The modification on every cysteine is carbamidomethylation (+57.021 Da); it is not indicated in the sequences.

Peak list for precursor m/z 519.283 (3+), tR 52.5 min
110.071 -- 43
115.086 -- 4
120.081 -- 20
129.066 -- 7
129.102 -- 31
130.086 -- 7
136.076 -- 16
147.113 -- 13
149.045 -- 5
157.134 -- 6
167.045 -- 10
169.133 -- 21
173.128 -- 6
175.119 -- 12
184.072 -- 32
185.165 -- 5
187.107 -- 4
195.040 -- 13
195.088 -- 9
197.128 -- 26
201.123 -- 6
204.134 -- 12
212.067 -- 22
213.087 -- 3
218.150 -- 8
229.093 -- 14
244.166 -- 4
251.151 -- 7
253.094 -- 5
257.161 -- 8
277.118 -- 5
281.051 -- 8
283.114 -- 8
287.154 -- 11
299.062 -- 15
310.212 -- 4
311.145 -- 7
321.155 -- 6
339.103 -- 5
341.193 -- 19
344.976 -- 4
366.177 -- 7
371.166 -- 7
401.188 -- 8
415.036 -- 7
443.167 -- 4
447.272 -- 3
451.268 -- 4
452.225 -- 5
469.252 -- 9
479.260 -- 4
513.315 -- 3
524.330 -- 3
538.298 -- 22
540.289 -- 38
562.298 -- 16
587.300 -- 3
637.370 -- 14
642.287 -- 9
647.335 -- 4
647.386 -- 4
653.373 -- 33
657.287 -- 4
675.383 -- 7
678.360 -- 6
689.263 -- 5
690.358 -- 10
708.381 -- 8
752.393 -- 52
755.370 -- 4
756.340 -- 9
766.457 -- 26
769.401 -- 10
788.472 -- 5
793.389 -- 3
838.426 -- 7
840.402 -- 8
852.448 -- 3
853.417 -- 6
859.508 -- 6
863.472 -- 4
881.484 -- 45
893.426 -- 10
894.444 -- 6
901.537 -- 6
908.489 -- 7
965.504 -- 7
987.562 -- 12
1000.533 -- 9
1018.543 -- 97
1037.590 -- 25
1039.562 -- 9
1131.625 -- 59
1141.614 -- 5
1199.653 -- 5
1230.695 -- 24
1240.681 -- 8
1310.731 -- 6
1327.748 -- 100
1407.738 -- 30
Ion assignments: immonium H = 110.071, y1-18 = 129.102, y1-17 = 130.086, y1 = 147.113, internal PV-28 = 169.133, y2-17 = 187.107, internal HG = 195.088, internal PV = 197.128, y2 = 204.134, b2-17 = 212.067, b2 = 229.093, internal IH = 251.151, internal HD = 253.094, internal PVI = 310.212, y3 = 341.193, internal IHD = 366.177, internal PVIH = 447.272, y4-17 = 452.225, y4 = 469.252, internal IHDL = 479.260, b5 = 538.298, y5 = 540.289, internal PVIHD = 562.298, y6 = 653.373, internal PVIHDL = 675.383, y7 = 766.457, y8-18 = 863.472, y8 = 881.484, y9-18 = 1000.533, y9 = 1018.543, y10 = 1131.625, y11 = 1230.695, y12-17 = 1310.731, y12 = 1327.748
Assignment: NNPVIHDLLAQHGK, 99%
Calculated mass: 1554.8267 Da | Matched intensity: 56% | Bonds covered: 12 of 13 | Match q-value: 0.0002

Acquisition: Digestion: trypsin. MS used: Orbitrap Exploris 480.